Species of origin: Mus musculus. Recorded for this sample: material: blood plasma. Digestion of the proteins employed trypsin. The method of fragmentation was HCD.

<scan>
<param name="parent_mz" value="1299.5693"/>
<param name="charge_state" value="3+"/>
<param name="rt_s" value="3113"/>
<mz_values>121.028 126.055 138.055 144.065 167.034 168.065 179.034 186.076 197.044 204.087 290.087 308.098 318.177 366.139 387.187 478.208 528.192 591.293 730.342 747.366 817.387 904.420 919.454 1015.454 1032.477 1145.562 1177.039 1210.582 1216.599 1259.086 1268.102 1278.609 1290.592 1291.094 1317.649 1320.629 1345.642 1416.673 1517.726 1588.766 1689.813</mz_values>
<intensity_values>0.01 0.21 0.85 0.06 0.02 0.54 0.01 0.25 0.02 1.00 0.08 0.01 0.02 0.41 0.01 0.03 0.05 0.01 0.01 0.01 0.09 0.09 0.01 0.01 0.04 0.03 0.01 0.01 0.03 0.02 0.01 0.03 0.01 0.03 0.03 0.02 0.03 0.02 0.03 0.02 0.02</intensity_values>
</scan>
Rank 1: unidentified
Observed mass: 3895.686 Da